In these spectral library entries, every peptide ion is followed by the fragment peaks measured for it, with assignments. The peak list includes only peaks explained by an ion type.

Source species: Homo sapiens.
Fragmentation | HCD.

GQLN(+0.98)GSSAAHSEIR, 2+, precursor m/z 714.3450
169.0598 → 30 <b2-NH3>
175.1191 → 12 <y1>
186.0871 → 100 <b2>
288.2025 → 29 <y2>
299.1693 → 7 <b3>
498.7489 → 10 <y10-H2O^2>
504.2729 → 12 <y4>
507.7528 → 17 <y10^2>
556.2643 → 7 <y11-H2O^2>
565.2625 → 36 <y11^2>
621.8051 → 65 <y12^2>
641.3353 → 39 <y5>
705.3403 → 10 <precursor-H2O^2>
705.8360 → 16 <precursor-NH3^2>
712.3717 → 42 <y6>
783.4023 → 14 <y7>
870.4395 → 40 <y8>
1014.5008 → 49 <y10>
1129.5139 → 96 <y11>
1242.5905 → 26 <y12>
Chance of being right: 99%

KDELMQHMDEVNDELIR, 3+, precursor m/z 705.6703
110.0721 → 71 <Imm-H>
175.1198 → 38 <y1>
226.1197 → 55 <b2-H2O>
244.1302 → 18 <b2>
245.0779 → 24 <internal DE>
358.1626 → 26 <internal DEL>
401.2890 → 23 <y3>
441.7125 → 43 <b7^2>
530.3326 → 59 <y4>
556.2352 → 15 <b9-NH3^2>
564.7473 → 43 <b9^2>
629.2682 → 37 <b10^2>
645.3596 → 30 <y5>
685.8256 → 40 <y11^2>
699.9958 → 49 <precursor-NH3^3>
728.3325 → 21 <b6-NH3>
741.3445 → 16 <y12-NH3^2>
745.3586 → 37 <b6>
759.4028 → 94 <y6>
815.3768 → 16 <y13^2>
858.4775 → 43 <y7>
882.4185 → 28 <b7>
936.4413 → 18 <y15^2>
987.5163 → 47 <y8>
993.9550 → 56 <y16^2>
1102.5442 → 100 <y9>
1233.5856 → 62 <y10>
1370.6448 → 20 <y11>
Chance of being right: 99%